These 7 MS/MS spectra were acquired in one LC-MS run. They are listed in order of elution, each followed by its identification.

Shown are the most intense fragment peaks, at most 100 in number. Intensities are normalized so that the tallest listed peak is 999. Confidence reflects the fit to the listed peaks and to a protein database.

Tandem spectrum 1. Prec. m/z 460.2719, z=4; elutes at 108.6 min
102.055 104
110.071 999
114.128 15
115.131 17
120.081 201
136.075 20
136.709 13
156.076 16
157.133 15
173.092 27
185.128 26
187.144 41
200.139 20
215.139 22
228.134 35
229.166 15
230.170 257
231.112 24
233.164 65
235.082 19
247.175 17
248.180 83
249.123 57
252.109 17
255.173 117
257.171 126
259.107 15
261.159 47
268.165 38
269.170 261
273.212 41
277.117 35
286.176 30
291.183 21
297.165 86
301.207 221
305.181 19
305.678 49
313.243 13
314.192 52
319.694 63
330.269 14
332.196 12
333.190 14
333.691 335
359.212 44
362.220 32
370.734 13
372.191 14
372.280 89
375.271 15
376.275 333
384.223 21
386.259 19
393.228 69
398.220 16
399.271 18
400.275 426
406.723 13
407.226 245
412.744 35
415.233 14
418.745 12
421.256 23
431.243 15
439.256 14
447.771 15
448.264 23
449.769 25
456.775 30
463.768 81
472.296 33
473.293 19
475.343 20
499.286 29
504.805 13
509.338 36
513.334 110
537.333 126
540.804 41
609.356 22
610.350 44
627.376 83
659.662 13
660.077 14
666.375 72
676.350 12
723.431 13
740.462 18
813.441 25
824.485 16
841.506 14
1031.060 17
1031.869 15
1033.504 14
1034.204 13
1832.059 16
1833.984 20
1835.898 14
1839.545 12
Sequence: (+229.16)-AVHEFLATLNHK(+229.16)
How sure: 99%
Peaks accounted for:
m/z 110.071: H immonium
m/z 400.275: b2
m/z 333.691: b4²⁺
m/z 376.275: y1
m/z 269.170: b3²⁺
m/z 230.170: intact tag
m/z 407.226: b5²⁺
m/z 301.207: b1
m/z 120.081: F immonium
m/z 257.171: y2²⁺
m/z 537.333: b3
m/z 513.334: y2
m/z 102.055: E immonium
m/z 372.280: a2
m/z 627.376: y3
m/z 463.768: b6²⁺
m/z 666.375: b4
m/z 233.164: internal-FL-CO
m/z 249.123: internal-EF-CO
m/z 314.192: y3²⁺
m/z 305.678: y3-NH3²⁺
m/z 261.159: internal-FL
m/z 610.350: y3-NH3
m/z 187.144: internal-TL-CO
m/z 540.804: b8-H2O²⁺
m/z 273.212: a1
m/z 268.165: internal-LAT-H2O
m/z 509.338: a3
m/z 228.134: internal-LN
m/z 412.744: y5-NH3²⁺
m/z 277.117: internal-EF
m/z 362.220: y4-NH3²⁺
m/z 456.775: y6²⁺
m/z 286.176: internal-LAT
m/z 499.286: b7²⁺
m/z 173.092: internal-AT
m/z 185.128: internal-LA
m/z 813.441: b5
m/z 448.264: y6-NH3²⁺
m/z 421.256: y5²⁺
m/z 215.139: internal-TL
m/z 200.139: internal-LN-CO
m/z 740.462: y4
m/z 252.109: internal-NH
m/z 824.485: y5-NH3
m/z 398.220: b5-H2O²⁺
m/z 259.107: internal-EF-H2O
m/z 157.133: internal-LA-CO
m/z 447.771: y6-H2O²⁺
m/z 841.506: y5
m/z 504.805: y7-NH3²⁺
m/z 723.431: y4-NH3
m/z 370.734: y4²⁺
m/z 332.196: internal-FLA

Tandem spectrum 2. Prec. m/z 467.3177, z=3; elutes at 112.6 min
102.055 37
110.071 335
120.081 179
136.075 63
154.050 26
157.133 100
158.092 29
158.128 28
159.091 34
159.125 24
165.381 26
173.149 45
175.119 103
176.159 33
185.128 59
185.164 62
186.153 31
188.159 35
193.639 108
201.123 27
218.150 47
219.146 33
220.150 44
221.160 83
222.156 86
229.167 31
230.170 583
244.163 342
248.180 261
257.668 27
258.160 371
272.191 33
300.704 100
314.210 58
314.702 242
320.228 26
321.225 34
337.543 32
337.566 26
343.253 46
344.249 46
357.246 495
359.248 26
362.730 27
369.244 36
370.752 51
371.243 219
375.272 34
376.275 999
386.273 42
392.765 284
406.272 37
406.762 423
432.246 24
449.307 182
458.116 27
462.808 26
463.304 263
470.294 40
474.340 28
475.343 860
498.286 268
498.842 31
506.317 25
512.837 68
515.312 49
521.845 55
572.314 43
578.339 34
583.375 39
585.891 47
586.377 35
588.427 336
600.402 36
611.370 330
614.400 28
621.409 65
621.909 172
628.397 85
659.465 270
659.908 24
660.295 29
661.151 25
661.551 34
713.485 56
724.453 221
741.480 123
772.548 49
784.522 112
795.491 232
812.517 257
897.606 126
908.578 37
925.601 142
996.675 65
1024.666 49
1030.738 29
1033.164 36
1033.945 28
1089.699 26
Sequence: (+229.16)-RELLALVK(+229.16)
How sure: 99%
Peaks accounted for:
m/z 376.275: y1
m/z 475.343: y2
m/z 230.170: intact tag
m/z 406.762: b5²⁺
m/z 258.160: b2²⁺
m/z 588.427: y3
m/z 611.370: b3-NH3
m/z 659.465: y4
m/z 498.286: b2-NH3
m/z 463.304: b6²⁺
m/z 812.517: b5
m/z 314.702: b3²⁺
m/z 795.491: b5-NH3
m/z 724.453: b4-NH3
m/z 371.243: b4²⁺
m/z 925.601: b6
m/z 897.606: a6
m/z 741.480: b4
m/z 784.522: a5
m/z 193.639: b1²⁺
m/z 157.133: internal-LA-CO
m/z 628.397: b3
m/z 512.837: b7²⁺
m/z 996.675: a7
m/z 185.128: internal-LA
m/z 713.485: a4
m/z 772.548: y5
m/z 1024.666: b7
m/z 515.312: b2
m/z 386.273: b1
m/z 102.055: E immonium
m/z 908.578: b6-NH3
m/z 600.402: a3
m/z 362.730: b4-NH3²⁺
m/z 359.248: y1-NH3

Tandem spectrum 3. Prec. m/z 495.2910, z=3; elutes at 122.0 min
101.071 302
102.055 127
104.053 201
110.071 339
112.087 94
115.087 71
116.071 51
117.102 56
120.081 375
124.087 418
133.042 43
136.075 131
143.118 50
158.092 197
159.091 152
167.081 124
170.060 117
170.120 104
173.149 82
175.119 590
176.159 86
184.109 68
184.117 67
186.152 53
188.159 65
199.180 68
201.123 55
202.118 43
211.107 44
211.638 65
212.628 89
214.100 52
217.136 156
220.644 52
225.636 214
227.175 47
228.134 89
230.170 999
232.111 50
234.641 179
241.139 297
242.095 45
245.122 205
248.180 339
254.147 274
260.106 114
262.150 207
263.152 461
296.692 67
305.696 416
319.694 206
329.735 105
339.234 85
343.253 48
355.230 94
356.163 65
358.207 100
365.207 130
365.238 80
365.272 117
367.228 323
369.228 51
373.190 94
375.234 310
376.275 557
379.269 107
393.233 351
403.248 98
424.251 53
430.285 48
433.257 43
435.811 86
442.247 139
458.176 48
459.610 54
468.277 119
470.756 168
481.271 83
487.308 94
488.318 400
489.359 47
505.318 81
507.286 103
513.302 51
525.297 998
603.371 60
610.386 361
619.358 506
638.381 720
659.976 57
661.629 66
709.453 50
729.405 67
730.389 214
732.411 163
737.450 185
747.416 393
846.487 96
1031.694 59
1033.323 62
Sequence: (+229.16)-HTGLVQMLLSR
How sure: 99%
Peaks accounted for:
m/z 230.170: intact tag
m/z 525.297: b3
m/z 638.381: b4
m/z 175.119: y1
m/z 619.358: y5
m/z 263.152: b3²⁺
m/z 488.318: y4
m/z 747.416: y6
m/z 610.386: a4
m/z 110.071: H immonium
m/z 367.228: b1
m/z 375.234: y3
m/z 101.071: Q immonium
m/z 254.147: b3-H2O²⁺
m/z 225.636: b2-H2O²⁺
m/z 730.389: y6-NH3
m/z 262.150: y2
m/z 319.694: b4²⁺
m/z 245.122: y2-NH3
m/z 104.053: M immonium
m/z 158.092: y1-NH3
m/z 737.450: b5
m/z 234.641: b2²⁺
m/z 365.207: y6-H2O²⁺
m/z 468.277: b2
m/z 260.106: internal-QM
m/z 507.286: b3-H2O
m/z 358.207: y3-NH3
m/z 846.487: y7
m/z 112.087: R-NH3 immonium
m/z 373.190: internal-QML
m/z 228.134: internal-VQ
m/z 339.234: a1
m/z 199.180: internal-LL-CO
m/z 184.117: b1²⁺
m/z 729.405: y6-H2O
m/z 201.123: internal-LS
m/z 424.251: b6-H2O²⁺
m/z 369.228: b5²⁺
m/z 709.453: a5
m/z 232.111: internal-QM-CO
m/z 227.175: internal-LL
m/z 433.257: b6²⁺

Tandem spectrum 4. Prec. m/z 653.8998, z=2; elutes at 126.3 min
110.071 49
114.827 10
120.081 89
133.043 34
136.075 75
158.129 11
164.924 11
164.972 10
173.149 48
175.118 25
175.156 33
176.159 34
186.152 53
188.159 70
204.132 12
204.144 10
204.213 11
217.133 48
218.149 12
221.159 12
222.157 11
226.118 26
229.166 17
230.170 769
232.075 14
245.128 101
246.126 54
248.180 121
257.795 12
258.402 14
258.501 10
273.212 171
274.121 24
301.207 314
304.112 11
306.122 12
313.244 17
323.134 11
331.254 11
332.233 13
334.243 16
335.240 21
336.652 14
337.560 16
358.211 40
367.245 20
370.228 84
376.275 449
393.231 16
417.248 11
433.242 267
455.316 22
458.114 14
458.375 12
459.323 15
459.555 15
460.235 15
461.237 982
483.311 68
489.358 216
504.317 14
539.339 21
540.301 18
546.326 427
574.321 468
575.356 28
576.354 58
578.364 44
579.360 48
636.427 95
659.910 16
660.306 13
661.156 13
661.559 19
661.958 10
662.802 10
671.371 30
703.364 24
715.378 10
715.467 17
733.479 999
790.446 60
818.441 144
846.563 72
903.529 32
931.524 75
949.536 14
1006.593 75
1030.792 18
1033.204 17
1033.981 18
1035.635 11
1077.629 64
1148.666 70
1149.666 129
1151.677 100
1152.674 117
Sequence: (+229.16)-AC(+57.02)IPFLK(+229.16)
How sure: 99%
Peaks accounted for:
m/z 733.479: y4
m/z 461.237: b2
m/z 230.170: intact tag
m/z 574.321: b3
m/z 376.275: y1
m/z 546.326: a3
m/z 301.207: b1
m/z 433.242: a2
m/z 489.358: y2
m/z 273.212: a1
m/z 818.441: b5
m/z 245.128: internal-PF
m/z 636.427: y3
m/z 120.081: F immonium
m/z 1006.593: y6
m/z 931.524: b6
m/z 846.563: y5
m/z 790.446: a5
m/z 246.126: internal-C(+57.02)I-CO
m/z 217.133: internal-PF-CO
m/z 358.211: internal-IPF
m/z 133.043: C(cam) immonium
m/z 903.529: a6
m/z 671.371: b4
m/z 274.121: internal-C(+57.02)I
m/z 367.245: y4²⁺
m/z 715.467: y4-H2O

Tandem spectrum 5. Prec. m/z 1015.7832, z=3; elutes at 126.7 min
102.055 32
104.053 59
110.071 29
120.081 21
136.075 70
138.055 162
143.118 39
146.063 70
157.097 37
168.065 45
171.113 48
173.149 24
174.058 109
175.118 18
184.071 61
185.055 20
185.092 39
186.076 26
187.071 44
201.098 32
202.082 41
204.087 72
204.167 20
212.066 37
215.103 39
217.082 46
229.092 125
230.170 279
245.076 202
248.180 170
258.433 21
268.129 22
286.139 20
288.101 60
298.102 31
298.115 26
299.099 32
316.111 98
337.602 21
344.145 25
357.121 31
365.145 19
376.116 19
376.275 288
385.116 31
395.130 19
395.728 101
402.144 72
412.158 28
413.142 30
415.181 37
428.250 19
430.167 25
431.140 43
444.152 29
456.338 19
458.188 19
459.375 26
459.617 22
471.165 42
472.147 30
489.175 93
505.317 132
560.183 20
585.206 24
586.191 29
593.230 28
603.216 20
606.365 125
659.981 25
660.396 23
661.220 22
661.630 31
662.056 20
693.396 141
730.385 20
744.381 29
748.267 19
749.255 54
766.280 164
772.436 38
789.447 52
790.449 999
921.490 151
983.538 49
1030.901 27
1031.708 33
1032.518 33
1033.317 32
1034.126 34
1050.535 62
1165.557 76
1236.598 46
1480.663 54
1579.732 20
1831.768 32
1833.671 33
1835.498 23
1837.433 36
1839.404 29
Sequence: (+42.01)-MNNSNYSDASGLGLVDEADEMPSTEK(+229.16)
How sure: 99%
Peaks accounted for:
m/z 790.449: y5
m/z 376.275: y1
m/z 230.170: intact tag
m/z 245.076: internal-DE
m/z 766.280: b6
m/z 921.490: y6
m/z 693.396: y4
m/z 505.317: y2
m/z 229.092: internal-NN
m/z 606.365: y3
m/z 174.058: b1
m/z 395.728: y5²⁺
m/z 316.111: internal-DEA
m/z 489.175: b4
m/z 1165.557: y8
m/z 402.144: b3
m/z 146.063: a1
m/z 136.075: Y immonium
m/z 1050.535: y7
m/z 184.071: internal-NS-H2O
m/z 288.101: b2
m/z 104.053: M immonium
m/z 749.255: b6-NH3
m/z 1480.663: y11
m/z 171.113: internal-GL
m/z 1236.598: y9
m/z 217.082: internal-DE-CO
m/z 187.071: internal-DA
m/z 431.140: internal-DEAD
m/z 471.165: b4-H2O
m/z 202.082: internal-NS
m/z 143.118: internal-GL-CO
m/z 215.103: internal-VD
m/z 185.092: internal-PS
m/z 772.436: y5-H2O
m/z 157.097: internal-PS-CO
m/z 415.181: internal-VDEA
m/z 1032.518: y7-H2O
m/z 102.055: E immonium
m/z 201.098: internal-NN-CO
m/z 298.102: internal-DEA-H2O
m/z 385.116: b3-NH3
m/z 472.147: b4-NH3
m/z 586.191: b5-NH3
m/z 430.167: internal-NNSN
m/z 344.145: internal-VDE
m/z 585.206: b5-H2O
m/z 268.129: internal-PST-H2O
m/z 1579.732: y12
m/z 603.216: b5
m/z 286.139: internal-PST
m/z 376.116: internal-DEM
m/z 748.267: b6-H2O
m/z 365.145: internal-SNY

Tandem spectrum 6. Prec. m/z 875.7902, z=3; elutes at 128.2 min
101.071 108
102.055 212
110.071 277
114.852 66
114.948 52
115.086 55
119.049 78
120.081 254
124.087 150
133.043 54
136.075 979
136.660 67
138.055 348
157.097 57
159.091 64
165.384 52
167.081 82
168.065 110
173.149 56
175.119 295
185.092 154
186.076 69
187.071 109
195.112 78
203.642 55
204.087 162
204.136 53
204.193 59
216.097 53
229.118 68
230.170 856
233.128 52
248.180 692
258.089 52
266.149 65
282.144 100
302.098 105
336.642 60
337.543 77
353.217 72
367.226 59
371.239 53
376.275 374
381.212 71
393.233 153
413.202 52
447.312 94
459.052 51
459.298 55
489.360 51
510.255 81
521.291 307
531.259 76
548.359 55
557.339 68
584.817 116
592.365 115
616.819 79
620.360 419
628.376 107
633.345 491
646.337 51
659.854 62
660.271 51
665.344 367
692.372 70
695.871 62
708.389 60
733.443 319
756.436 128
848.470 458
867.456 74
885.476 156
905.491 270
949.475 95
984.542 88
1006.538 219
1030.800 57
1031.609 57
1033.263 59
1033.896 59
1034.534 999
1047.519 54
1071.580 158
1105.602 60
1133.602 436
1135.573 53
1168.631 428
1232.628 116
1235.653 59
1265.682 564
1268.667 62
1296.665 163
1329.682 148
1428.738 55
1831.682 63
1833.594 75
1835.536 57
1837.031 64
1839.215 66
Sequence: (+229.16)-YQVLDGEVYPPSVEQASVLM(+15.99)R
How sure: 90%
Peaks accounted for:
m/z 1034.534: b7
m/z 136.075: Y immonium
m/z 230.170: intact tag
m/z 1265.682: y12-CH4SO
m/z 633.345: y12-CH4SO²⁺
m/z 848.470: b5
m/z 1133.602: b8
m/z 1168.631: y11-CH4SO
m/z 620.360: b3
m/z 665.344: y12²⁺
m/z 733.443: b4
m/z 521.291: b2
m/z 175.119: y1
m/z 905.491: b6
m/z 1006.538: a7
m/z 102.055: E immonium
m/z 1296.665: b9
m/z 1071.580: y10-CH4SO
m/z 885.476: y8-CH4SO
m/z 393.233: b1
m/z 1329.682: y12
m/z 756.436: y7-CH4SO
m/z 1232.628: y11
m/z 584.817: y11-CH4SO²⁺
m/z 592.365: a3
m/z 101.071: Q immonium
m/z 628.376: y6-CH4SO
m/z 302.098: internal-DGE
m/z 282.144: internal-PPS
m/z 949.475: y8
m/z 984.542: y9-CH4SO
m/z 510.255: internal-PPSVE
m/z 616.819: y11²⁺
m/z 381.212: internal-PPSV
m/z 692.372: y6
m/z 557.339: y5-CH4SO
m/z 1268.667: a9
m/z 1105.602: a8
m/z 1428.738: y13-CH4SO
m/z 371.239: y3-CH4SO
m/z 1135.573: y10
m/z 413.202: internal-PSVE

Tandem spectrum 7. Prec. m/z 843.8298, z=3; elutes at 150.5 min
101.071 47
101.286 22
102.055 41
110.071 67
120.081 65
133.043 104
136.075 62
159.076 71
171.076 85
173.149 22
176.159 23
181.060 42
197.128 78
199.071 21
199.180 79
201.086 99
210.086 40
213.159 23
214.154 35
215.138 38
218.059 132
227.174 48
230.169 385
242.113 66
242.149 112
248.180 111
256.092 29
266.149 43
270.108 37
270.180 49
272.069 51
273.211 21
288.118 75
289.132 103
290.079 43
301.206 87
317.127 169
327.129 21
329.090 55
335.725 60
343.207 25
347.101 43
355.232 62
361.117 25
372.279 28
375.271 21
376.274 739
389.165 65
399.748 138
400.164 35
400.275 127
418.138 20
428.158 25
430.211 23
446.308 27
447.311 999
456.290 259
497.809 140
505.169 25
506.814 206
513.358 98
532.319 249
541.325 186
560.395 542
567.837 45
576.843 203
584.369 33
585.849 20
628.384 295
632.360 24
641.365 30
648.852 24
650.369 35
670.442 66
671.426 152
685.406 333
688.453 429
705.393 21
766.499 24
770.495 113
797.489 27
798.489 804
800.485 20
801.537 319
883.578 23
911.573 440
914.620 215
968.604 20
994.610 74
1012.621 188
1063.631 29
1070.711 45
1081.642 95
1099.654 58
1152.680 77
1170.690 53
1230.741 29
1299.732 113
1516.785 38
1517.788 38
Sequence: (+229.16)-AVLDGLLTSAEC(+57.02)GVLLQLAK(+229.16)
How sure: 99%
Peaks accounted for:
m/z 447.311: y2
m/z 798.489: b6
m/z 376.274: y1
m/z 560.395: y3
m/z 911.573: b7
m/z 688.453: y4
m/z 230.169: intact tag
m/z 685.406: b5
m/z 801.537: y5
m/z 628.384: b4
m/z 914.620: y6
m/z 1012.621: b8
m/z 317.127: internal-C(+57.02)GV
m/z 671.426: y4-NH3
m/z 218.059: internal-C(+57.02)G
m/z 400.275: b2
m/z 1299.732: b11
m/z 770.495: a6
m/z 242.149: internal-LQ
m/z 133.043: C(cam) immonium
m/z 201.086: internal-AE
m/z 513.358: b3
m/z 1081.642: b9-H2O
m/z 301.206: b1
m/z 199.180: internal-LL-CO
m/z 197.128: internal-LT-H2O
m/z 1152.680: b10-H2O
m/z 288.118: internal-SAE
m/z 994.610: b8-H2O
m/z 159.076: internal-SA
m/z 670.442: y4-H2O
m/z 389.165: internal-TSAE
m/z 355.232: internal-LLQ
m/z 1099.654: b9
m/z 329.090: internal-EC(+57.02)G-H2O
m/z 1170.690: b10
m/z 272.069: internal-EC(+57.02)-H2O
m/z 270.180: internal-GVL
m/z 227.174: internal-LL
m/z 101.071: Q immonium
m/z 1070.711: y8
m/z 290.079: internal-EC(+57.02)
m/z 347.101: internal-EC(+57.02)G
m/z 102.055: E immonium
m/z 1517.788: b13 isotope
m/z 215.138: internal-LT
m/z 1516.785: b13
m/z 270.108: internal-SAE-H2O
m/z 214.154: internal-LQ-CO
m/z 1230.741: y9
m/z 372.279: a2
m/z 361.117: internal-AEC(+57.02)
m/z 213.159: internal-VL
m/z 430.211: internal-C(+57.02)GVL
m/z 883.578: a7
m/z 273.211: a1
m/z 418.138: internal-AEC(+57.02)G

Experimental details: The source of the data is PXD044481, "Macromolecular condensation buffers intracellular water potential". Sample origin: Mus musculus. Proteolysis: trypsin. Fragmentation was carried out by HCD, with Q Exactive as the instrument.